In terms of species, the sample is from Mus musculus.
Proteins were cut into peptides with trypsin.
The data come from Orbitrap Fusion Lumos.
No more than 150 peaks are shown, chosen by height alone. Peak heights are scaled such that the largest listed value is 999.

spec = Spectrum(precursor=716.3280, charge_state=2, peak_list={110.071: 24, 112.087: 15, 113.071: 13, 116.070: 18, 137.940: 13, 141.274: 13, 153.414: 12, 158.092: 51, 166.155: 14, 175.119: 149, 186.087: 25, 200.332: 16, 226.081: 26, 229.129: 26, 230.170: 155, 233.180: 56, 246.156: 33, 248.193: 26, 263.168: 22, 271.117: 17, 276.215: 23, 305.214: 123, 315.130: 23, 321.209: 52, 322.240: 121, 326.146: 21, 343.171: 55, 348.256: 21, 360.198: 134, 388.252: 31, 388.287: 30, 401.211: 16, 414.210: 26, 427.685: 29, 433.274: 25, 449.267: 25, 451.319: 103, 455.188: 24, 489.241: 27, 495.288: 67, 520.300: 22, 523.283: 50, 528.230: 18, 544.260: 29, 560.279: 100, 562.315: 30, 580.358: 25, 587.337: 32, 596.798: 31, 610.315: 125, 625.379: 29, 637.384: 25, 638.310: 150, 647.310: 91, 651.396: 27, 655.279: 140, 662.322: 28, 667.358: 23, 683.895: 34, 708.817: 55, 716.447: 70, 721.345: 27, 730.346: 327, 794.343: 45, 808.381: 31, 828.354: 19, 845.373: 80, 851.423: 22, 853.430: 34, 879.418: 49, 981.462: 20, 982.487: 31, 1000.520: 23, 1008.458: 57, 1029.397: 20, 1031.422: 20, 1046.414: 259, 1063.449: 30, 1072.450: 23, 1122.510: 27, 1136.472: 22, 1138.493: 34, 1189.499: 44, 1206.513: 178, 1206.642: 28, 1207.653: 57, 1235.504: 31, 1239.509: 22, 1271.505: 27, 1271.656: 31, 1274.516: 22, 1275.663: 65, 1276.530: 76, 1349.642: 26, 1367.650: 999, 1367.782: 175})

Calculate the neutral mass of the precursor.
Multiplying (m/z − 1.00728) by 2 gives a neutral mass of 1430.641 Da.

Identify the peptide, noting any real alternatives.
#1 (+304.21)-W(+31.99)DM(+15.99)SAENAR | very likely, 90%

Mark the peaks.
[(112.087, "R-NH3 immonium"), (158.092, "y1-NH3"), (175.119, "y1"), (229.129, "y2-NH3"), (246.156, "y2"), (305.214, "intact tag"), (315.130, "internal AEN"), (343.171, "y3-NH3"), (360.198, "y3"), (455.188, "y8^2"), (489.241, "y4"), (495.288, "a1"), (523.283, "b1"), (560.279, "y5"), (610.315, "a2"), (638.310, "b2"), (647.310, "y6"), (721.345, "b3-CH4SO"), (730.346, "y7-CH4SO"), (794.343, "y7"), (808.381, "b4-CH4SO"), (845.373, "y8-CH4SO"), (879.418, "b5-CH4SO"), (1008.458, "b6-CH4SO"), (1072.450, "b6")]

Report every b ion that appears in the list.
b1, b2 and b6.

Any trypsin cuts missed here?
Count: 0.

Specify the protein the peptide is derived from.
Tyrosine-protein kinase BAZ1B (Baz1b, Q9Z277), residues 1178 to 1186.

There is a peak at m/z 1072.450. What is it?
That's b6 at m/z 1072.450, in other words the first 6 residues (WDMSAE), charge 1+.